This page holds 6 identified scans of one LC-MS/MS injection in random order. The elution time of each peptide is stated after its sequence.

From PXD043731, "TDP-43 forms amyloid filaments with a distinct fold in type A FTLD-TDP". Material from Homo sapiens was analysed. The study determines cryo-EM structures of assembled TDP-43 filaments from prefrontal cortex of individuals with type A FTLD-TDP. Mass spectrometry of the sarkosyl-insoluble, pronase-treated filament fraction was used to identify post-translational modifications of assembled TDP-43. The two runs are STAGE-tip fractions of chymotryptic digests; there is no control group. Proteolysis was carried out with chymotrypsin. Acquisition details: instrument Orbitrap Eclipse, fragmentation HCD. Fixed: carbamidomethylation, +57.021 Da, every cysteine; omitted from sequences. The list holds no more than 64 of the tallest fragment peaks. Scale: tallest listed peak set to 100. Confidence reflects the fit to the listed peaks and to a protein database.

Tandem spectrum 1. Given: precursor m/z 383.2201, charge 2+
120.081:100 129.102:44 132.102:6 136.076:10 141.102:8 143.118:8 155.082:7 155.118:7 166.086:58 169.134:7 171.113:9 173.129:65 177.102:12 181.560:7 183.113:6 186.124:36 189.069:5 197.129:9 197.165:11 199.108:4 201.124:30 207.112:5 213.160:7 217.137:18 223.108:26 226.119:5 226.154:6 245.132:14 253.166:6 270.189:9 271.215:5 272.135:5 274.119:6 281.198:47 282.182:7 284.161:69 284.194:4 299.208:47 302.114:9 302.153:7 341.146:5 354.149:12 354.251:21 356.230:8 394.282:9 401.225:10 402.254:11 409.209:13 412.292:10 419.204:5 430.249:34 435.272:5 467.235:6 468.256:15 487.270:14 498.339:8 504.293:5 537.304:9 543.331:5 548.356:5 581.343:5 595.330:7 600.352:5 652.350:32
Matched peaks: y1 +F 166.086 | y2 +G 223.108 | y3 +M 354.149 | y4 +L 467.235 | y5 +K 595.330 | y6 +G 652.350 | b2 +LG 171.113 | b3 +K 299.208 | b4 +L 412.292 | b5 +M 543.331 | b6 +G 600.352 | b3-18 281.198 | b3-17 282.182 | b4-18 394.282 | a2 143.118 | a3 271.215 | internal LMG 302.153 | internal GKLM 430.249 | immonium F 120.081
Likeliest peptide: LGKLMGF [confident]
Retention time: 71.0 min

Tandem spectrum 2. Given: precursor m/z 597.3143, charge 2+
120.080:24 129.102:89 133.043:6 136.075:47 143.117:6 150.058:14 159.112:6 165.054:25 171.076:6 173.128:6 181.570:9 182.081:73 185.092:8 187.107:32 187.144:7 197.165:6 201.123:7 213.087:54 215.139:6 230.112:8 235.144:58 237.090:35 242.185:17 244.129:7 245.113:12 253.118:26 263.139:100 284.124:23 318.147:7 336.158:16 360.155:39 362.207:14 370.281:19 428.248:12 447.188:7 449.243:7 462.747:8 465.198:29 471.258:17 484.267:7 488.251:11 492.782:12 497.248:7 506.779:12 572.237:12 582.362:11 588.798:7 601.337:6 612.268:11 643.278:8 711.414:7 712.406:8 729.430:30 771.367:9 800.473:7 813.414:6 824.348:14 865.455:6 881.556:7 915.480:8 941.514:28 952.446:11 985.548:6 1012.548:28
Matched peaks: y1 +Y 182.081 | y2 +A 253.118 | y4 +PD 465.198 | y5 +F 612.268 | y7 +PD 824.348 | y8 +K 952.446 | b2 +KL 242.185 | b3 +K 370.281 | b5 +PD 582.362 | b6 +F 729.430 | b8 +PD 941.514 | b8^2 471.258 | b9 +A 1012.548 | b9^2 506.779 | y4-18 447.188 | b6-18 711.414 | b6-17 712.406 | b8-17^2 462.747 | precursor-17^2 588.798 | internal PDA 284.124 | internal PDF 360.155 | internal KPDF 488.251 | internal PDFPD 572.237 | internal PDFPDA 643.278 | immonium F 120.080 | immonium Y 136.075
Likeliest peptide: KLKPDFPDAY [confident]
Retention time: 48.8 min

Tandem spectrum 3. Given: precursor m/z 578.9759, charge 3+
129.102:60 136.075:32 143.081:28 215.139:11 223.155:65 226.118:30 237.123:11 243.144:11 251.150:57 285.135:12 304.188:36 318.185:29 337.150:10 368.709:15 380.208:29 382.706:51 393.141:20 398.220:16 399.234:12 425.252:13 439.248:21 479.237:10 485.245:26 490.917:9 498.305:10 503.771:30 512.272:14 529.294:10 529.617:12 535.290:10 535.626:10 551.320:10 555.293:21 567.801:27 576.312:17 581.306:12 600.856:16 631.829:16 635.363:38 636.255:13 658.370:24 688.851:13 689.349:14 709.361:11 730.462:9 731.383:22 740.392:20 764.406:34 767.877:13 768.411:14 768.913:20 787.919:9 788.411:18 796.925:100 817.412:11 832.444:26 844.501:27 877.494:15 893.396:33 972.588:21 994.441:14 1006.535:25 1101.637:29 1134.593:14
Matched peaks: y6 730.462 | y7 +N 844.501 | y8 +K 972.588 | y9 +E 1101.637 | y9^2 551.320 | y10^2 +V 600.856 | y11^2 +D 658.370 | y13^2 +GY 768.411 | y14^2 +G 796.925 | y15^2 +A 832.444 | y15^3 555.293 | b2 +AA 143.081 | y12-17^2 731.383 | y14-18^2 787.919 | y14-17^2 788.411 | internal GGYD 393.141 | immonium Y 136.075 | y13^2 13C 768.913
Likeliest peptide: AAGGYDVEKNNSRIKL [confident]
Another precursor seems to contribute: IERVHELEQQNKVL, 3+, precursor 578.99. Ions: b3 399.234 | b4 498.305 | b5 635.363 | b6 764.406 | b7 877.494 | b8 1006.535 | b9 1134.593
Retention time: 37.8 min

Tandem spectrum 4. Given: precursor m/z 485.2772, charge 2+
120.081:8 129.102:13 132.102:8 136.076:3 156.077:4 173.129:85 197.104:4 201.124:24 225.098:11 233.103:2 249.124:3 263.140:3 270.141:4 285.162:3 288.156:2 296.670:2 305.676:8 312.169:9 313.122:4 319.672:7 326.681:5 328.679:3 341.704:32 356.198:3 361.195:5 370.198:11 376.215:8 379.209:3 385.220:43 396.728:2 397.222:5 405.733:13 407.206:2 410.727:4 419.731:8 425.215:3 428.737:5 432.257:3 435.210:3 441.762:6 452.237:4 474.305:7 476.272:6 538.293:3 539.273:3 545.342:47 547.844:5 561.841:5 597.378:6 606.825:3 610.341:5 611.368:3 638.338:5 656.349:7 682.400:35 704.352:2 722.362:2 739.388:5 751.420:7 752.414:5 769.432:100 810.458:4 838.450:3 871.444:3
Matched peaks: y1 +L 132.102 | y4 +RSV 474.305 | y5 +A 545.342 | y6 +H 682.400 | y6^2 341.704 | y7 +S 769.432 | y7^2 385.220 | y8^2 +L 441.762 | b2 +SL 201.124 | b3 +S 288.156 | b4 +H 425.215 | b6^2 +AR 326.681 | b7 +S 739.388 | b7^2 370.198 | b8 +V 838.450 | b8^2 419.731 | y7-18 751.420 | y7-17 752.414 | y7-18^2 376.215 | b4-18 407.206 | b7-17 722.362 | b7-18^2 361.195 | b8-18^2 410.727 | a2 173.129 | a4 397.222 | a8 810.458 | precursor-18^2 476.272 | internal SH-28 197.104 | internal SH 225.098 | internal SHAR 452.237
Likeliest peptide: SLSHARSVL [confident]
Retention time: 24.9 min

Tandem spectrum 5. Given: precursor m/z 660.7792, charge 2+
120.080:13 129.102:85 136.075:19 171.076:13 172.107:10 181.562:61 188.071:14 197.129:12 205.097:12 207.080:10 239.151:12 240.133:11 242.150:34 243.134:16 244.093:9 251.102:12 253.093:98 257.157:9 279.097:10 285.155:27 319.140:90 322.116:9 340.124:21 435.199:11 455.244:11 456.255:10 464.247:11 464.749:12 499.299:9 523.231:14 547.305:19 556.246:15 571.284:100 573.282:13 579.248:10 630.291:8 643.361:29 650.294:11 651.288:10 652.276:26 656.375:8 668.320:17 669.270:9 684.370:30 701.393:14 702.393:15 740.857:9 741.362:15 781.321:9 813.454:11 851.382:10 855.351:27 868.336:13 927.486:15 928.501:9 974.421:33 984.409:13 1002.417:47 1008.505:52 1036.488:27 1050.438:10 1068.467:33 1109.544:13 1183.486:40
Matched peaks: y2 +HY 319.140 | y4 +GF 523.231 | y5 +E 652.276 | y6 +E 781.321 | y7 +S 868.336 | y9 +SI 1068.467 | y10 +D 1183.486 | b2 +HD 253.093 | b3 +S 340.124 | b8 855.351 | b9 +F 1002.417 | y9-18 1050.438 | b3-18 322.116 | b4-18 435.199 | b9-18 984.409 | a9 974.421 | immonium F 120.080 | immonium Y 136.075
Likeliest peptide: HDSISEEGFHY [confident]
Another precursor seems to contribute: AREVDLKDYEDQQKQL, 3+, precursor 660.00. Ions: b4 456.255 | b5 571.284 | b6 684.370 | b8 927.486
Retention time: 43.7 min

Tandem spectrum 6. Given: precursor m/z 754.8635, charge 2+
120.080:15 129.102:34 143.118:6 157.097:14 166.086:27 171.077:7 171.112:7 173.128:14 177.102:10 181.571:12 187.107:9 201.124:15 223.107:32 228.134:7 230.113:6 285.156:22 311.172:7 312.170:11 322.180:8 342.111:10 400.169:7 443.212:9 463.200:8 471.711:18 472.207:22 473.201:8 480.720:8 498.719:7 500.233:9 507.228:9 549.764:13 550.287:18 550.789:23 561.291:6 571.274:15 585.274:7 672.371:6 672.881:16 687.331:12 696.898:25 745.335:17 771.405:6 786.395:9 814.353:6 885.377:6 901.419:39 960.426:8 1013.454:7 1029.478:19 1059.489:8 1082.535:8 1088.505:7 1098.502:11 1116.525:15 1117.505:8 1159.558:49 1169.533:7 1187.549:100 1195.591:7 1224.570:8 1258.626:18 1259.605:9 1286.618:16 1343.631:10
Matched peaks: y1 +F 166.086 | y2 +G 223.107 | y3 +V 322.180 | y11 1224.570 | b2 +GV 157.097 | b3 +Q 285.156 | b6 +MDR 687.331 | b7 +V 786.395 | b8 +D 901.419 | b9 +Q 1029.478 | b10 +S 1116.525 | b11 +A 1187.549 | b12 +V 1286.618 | b13 +G 1343.631 | b10-18 1098.502 | b11-18 1169.533 | b11-18^2 585.274 | a2 129.102 | a11 1159.558 | a12 1258.626 | internal AV-28 143.118 | internal AV 171.112 | internal VQ 228.134 | immonium F 120.080
Likeliest peptide: GVQMDRVDQSAVGF [confident]
Retention time: 63.2 min